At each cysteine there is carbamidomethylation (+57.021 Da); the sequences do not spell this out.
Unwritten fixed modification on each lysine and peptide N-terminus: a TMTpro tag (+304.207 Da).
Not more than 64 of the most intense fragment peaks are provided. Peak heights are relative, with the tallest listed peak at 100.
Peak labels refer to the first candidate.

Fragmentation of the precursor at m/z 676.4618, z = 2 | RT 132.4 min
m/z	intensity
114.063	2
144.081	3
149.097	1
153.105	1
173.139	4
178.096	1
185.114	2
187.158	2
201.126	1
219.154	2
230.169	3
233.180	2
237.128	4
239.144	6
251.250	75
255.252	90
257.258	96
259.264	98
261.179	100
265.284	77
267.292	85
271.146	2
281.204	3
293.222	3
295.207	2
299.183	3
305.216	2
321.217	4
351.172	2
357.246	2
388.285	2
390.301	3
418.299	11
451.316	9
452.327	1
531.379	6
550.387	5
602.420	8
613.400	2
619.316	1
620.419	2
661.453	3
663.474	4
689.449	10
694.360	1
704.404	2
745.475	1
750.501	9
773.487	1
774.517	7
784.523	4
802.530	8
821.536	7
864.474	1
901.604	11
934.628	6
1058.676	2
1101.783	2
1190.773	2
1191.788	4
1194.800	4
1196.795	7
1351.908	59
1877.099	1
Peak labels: y1 +K = 451.316, y2 +V = 550.387, y3 +L = 663.474, y4 +S = 750.501, y5 +A = 821.536, y6 +L = 934.628, b1 +L = 418.299, b2 +L = 531.379, b3 +A = 602.420, b4 +S = 689.449, b5 +L = 802.530, b6 +V = 901.604, b5-18 = 784.523, a1 = 390.301, a4 = 661.453, precursor = 1351.908, whole tag = 305.216
Possible identities: {"LLASLVK": 0.90}
Monoisotopic mass: 1350.9096 Da | Matched intensity: 19% | Cleavages seen: 6 of 6 | Precursor neutral mass: 1350.909 Da

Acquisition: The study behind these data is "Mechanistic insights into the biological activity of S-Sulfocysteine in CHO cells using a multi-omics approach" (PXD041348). The material is from Cricetulus griseus. Experimental condition: run type: fraction series; strain: CHO-K1 GS; material: cells; extract: tryptic peptides, high pH reversed-phase fraction; fraction: fraction 4. Digestion of the proteins employed trypsin. These spectra were measured on timsTOF Pro.